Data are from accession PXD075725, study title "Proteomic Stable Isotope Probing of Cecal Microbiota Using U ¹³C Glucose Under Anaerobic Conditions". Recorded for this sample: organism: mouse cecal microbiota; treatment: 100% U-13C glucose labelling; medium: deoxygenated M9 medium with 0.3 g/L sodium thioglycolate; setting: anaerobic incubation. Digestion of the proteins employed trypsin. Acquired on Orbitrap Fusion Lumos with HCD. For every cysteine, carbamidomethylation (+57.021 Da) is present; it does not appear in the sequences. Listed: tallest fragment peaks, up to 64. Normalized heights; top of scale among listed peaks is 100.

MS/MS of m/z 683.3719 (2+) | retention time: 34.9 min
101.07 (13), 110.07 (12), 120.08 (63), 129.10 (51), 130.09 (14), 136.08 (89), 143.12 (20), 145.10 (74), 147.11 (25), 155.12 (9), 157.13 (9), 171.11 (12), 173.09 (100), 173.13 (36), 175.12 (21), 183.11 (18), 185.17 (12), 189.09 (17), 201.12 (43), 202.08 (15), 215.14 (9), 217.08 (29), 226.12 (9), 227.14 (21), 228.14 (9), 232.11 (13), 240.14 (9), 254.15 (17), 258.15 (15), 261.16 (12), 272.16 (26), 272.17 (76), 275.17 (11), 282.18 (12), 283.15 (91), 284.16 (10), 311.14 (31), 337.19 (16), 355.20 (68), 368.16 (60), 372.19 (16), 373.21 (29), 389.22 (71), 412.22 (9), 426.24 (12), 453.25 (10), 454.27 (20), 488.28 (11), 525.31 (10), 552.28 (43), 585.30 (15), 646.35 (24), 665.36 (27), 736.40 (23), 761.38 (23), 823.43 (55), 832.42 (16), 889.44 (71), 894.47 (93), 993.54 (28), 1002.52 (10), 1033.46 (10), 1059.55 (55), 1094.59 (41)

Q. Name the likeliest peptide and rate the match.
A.
1. TAVTVASALYNQK (99%)

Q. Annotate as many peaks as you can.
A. b2 (173.09) | y8 (894.47) | imm(Y) (136.08) | a2 (145.10) | y3 (389.22) | b4-H2O (355.20) | y7 (823.43) | y1-H2O (129.10) | y4 (552.28) | internal VT (201.12) | y10 (1094.59) | internal VT-CO (173.13) | b4 (373.21) | y9 (993.54) | y5 (665.36) | b3 (272.16) | y1 (147.11) | y6 (736.40) | b5-H2O (454.27) | internal AV-CO (143.12) | internal VT-H2O (183.11) | b3-H2O (254.15) | y3-NH3 (372.19) | y2-NH3 (258.15) | y1-NH3 (130.09) | imm(Q) (101.07) | internal AV (171.11) | y2 (275.17) | b6-H2O (525.31) | y7++ (412.22)

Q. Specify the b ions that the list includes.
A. b2, b3 and b4.